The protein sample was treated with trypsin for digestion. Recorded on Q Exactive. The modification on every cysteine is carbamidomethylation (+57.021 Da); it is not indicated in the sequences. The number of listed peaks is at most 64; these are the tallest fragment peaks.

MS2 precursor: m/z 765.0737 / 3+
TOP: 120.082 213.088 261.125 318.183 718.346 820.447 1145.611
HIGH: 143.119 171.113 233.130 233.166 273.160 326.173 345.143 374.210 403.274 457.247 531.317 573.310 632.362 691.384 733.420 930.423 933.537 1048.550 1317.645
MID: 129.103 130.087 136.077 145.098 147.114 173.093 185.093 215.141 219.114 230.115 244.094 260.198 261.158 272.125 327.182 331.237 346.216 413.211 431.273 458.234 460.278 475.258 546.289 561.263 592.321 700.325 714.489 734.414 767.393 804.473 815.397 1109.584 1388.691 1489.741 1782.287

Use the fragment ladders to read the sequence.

Precursor record: m/z 765.0737 | charge 3+ | neutral mass 2292.199 Da.

Reading the y ions from the C-terminus, with water plus a proton (19.018) as the start:
y1 147.114: +128.096 = K
y2 260.198: +113.084 = L/I
y3 331.237: +71.039 = A
y4 460.278: +129.041 = E
y5 531.317: +71.039 = A
y6 632.362: +101.045 = T
y7 733.420: +101.058 = T
y8 820.447: +87.027 = S
y9 933.537: +113.090 = L/I
y10 1048.550: +115.013 = D
y11 1145.611: +97.061 = P
y13 1317.645: +172.034 = tentatively D + G, order unknown
y14 1388.691: +71.046 = A
y15 1489.741: +101.050 = T
Last y ion to MH+: 803.47 = a stretch of undetermined residues

For the b series, read from the N-terminus and start from a proton (1.007):
b2 171.113: +170.106 = tentatively A + V, or G + L/I, order unknown
b3 318.183: +147.070 = F
b4 431.273: +113.090 = L/I
b6 691.384: +260.111 = tentatively L/I + M(+15.99), or P + Y, order unknown
b7 804.473: +113.089 = L/I

Partial sequence: [gap 170.106]FL[gap 260.111]LTA[gap 172.034]PDLSTTAEALK. Mass does not tell L from I, so L stands for either.

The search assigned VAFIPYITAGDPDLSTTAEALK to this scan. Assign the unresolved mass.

VA accounts for the 170.106 gap (calc. 170.106).
PY accounts for the 260.111 gap (calc. 260.116).
GD accounts for the 172.034 gap (calc. 172.048).
Peptide mass: 2292.189 Da (calculated).

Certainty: 99%
Peak identities: imm F at 120.082; y_1-H2O at 129.103; y_1-NH3 at 130.087; imm Y at 136.077; a_2 at 143.119; int(TA-CO) at 145.098; y_1 at 147.114; b_2 at 171.113; int(TA) at 173.093; int(DP-CO) at 185.093; int(DP) at 213.088; int(IT) at 215.141; int(AF) at 219.114; int(TAG) at 230.115; int(PY-CO) at 233.130; int(AGD) at 244.094; y_2 at 260.198; int(PY) at 261.125; int(AEA) at 272.125; b_3 at 318.183; int(PDL) at 326.173; y_3 at 331.237; int(TAGD) at 345.143; int(IPY) at 374.210; a_4 at 403.274; b_4 at 431.273; y_4 at 460.278; int(PYIT) at 475.258; y_5 at 531.317; y_11(2+) at 573.310; y_6 at 632.362; b_6 at 691.384; y_7 at 733.420; b_7 at 804.473; y_8 at 820.447; y_9 at 933.537; y_10 at 1048.550; y_11 at 1145.611; y_13 at 1317.645; y_14 at 1388.691; y_15 at 1489.741